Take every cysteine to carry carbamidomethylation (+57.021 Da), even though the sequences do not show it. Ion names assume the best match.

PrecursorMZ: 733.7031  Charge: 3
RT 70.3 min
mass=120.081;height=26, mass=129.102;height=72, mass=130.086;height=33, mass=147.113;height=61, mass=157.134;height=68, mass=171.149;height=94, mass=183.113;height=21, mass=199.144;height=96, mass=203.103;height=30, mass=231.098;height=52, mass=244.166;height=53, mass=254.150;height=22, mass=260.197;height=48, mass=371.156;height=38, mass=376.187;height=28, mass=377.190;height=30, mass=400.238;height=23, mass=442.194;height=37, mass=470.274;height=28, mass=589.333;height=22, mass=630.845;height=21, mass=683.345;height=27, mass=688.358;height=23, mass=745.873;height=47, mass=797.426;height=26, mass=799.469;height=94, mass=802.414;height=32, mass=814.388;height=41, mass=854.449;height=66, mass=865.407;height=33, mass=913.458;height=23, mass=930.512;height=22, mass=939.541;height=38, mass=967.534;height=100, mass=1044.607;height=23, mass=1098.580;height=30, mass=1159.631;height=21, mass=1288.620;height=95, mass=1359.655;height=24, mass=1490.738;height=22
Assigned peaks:
y1+ +K	147.113
y6+	683.345
y7+ +M	814.388
y8+ +V	913.458
y11+ +PMF	1288.620
y12+ +A	1359.655
y16++	865.407
b2+ +VV	199.144
y1-H2O+	129.102
y1-NH3+	130.086
a2+	171.149
int(PSAD)	371.156
int(PSADA)	442.194
imm(F)	120.081
Candidates, best first:
1) VVISAPSADAPMFVMGVNHEK (90%)
Theoretical neutral mass: 2198.0864 Da
Precursor error: +0.5 ppm
Neutral mass: 2198.087 Da

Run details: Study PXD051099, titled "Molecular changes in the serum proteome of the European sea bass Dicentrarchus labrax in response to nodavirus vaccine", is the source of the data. The biological material was derived from Dicentrarchus labrax. The sample: material: blood serum. Proteins were subjected to digestion with trypsin. Recorded on Orbitrap Exploris 480.